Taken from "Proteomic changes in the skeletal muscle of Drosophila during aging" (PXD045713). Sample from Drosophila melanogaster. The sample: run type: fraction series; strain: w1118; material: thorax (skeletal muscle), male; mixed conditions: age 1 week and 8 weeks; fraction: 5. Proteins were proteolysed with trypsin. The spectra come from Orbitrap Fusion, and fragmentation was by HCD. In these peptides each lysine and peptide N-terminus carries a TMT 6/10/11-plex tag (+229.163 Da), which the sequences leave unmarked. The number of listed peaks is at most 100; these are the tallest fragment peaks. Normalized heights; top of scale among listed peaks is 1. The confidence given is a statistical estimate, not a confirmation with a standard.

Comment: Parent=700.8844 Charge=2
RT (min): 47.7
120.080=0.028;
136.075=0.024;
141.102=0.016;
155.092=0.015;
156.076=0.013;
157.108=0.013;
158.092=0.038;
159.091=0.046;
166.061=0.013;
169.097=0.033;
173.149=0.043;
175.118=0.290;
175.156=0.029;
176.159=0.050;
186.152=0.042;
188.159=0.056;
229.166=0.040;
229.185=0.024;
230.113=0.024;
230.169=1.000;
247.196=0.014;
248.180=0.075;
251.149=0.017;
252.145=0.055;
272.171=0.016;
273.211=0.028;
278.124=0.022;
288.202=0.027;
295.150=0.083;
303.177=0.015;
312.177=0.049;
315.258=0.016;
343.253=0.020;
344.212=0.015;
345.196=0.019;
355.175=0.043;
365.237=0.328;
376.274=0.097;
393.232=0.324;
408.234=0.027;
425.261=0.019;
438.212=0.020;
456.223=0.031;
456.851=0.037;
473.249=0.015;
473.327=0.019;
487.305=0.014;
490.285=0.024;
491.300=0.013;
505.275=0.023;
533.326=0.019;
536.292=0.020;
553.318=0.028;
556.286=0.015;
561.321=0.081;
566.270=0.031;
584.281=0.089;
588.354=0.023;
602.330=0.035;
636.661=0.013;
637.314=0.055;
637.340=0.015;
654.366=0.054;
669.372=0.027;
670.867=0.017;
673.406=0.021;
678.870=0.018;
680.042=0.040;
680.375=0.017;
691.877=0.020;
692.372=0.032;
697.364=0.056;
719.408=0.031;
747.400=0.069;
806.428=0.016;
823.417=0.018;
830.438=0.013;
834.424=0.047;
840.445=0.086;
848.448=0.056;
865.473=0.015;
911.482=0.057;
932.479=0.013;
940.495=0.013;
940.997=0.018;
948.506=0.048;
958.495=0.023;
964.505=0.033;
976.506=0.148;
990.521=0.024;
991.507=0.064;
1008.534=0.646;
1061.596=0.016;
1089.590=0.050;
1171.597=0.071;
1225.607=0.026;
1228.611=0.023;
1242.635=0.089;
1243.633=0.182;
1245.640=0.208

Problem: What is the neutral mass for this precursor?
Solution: Result 1399.754 Da; calc: (m/z − 1.00728) × 2.

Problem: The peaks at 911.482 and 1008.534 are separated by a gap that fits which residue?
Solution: The gap amounts to 97.052; the matching residue is proline (P) at residue mass 97.053.

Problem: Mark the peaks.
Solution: immonium Y (136.075) | internal PA-CO (141.102) | y1-H2O (157.108) | y1-NH3 (158.092) | immonium W (159.091) | internal PA (169.097) | y1 (175.118) | internal TQ (230.113) | tag ion (230.169) | internal IH (251.149) | y2-NH3 (295.150) | y2 (312.177) | internal PAW (355.175) | a1 (365.237) | b1 (393.232) | y3-NH3 (408.234) | y3 (425.261) | internal PAWT (456.223) | b2 (490.285) | a3 (533.326) | y4-NH3 (536.292) | y4 (553.318) | b3 (561.321) | internal PAWTQ (584.281) | y5-NH3 (637.340) | y5 (654.366) | parent-H2O²⁺ (691.877) | parent-NH3²⁺ (692.372) | internal PAWTQI (697.364) | a4 (719.408) | b4 (747.400) | y6-NH3 (823.417) | b5-H2O (830.438) | y6 (840.445) | b5 (848.448) | y7 (911.482) | a6 (948.506) | b6-H2O (958.495) | b6 (976.506) | y8-H2O (990.521) | y8-NH3 (991.507) | y8 (1008.534) | a7 (1061.596) | b7 (1089.590)

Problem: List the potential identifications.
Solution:
  YPAWTQIHR | secure

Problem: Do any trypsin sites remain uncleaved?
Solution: None present.

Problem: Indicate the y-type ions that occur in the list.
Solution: y1, y2, y3, y4, y5, y6, y7 and y8.